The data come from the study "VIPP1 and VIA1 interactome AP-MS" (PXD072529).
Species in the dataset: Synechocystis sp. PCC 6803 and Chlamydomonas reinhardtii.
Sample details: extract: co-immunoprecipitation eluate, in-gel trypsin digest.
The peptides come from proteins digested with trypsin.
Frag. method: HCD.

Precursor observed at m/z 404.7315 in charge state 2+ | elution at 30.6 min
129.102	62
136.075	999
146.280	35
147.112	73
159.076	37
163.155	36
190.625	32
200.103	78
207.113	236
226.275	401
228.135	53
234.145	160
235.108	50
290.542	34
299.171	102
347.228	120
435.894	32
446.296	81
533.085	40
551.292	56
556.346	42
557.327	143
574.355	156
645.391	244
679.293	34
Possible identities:
1. YAQVLSK | confident, 99%
Modified residues: none | Molecular formula: C37H61N9O11 | Calculated mass: 807.4491 Da | Error: -0.7 ppm | Share of listed intensity explained: 78% | Cleavages seen: 6 of 6 | Taxon: Chlamydomonas reinhardtii | Neutral mass: 807.448 Da | Residues the ladder does not order: none
Peak annotations:
| m/z | ion |
|---|---|
| 147.11 | y(1) |
| 234.15 | y(2) |
| 347.23 | y(3) |
| 446.30 | y(4) |
| 574.36 | y(5) |
| 645.39 | y(6) |
| 235.11 | b(2) |
| 129.10 | y(1)-H2O |
| 556.35 | y(5)-H2O |
| 557.33 | y(5)-NH3 |
| 207.11 | a(2) |
| 200.10 | AQ internal |
| 228.14 | QV internal |
| 299.17 | AQV internal |
| 136.08 | Imm-Y |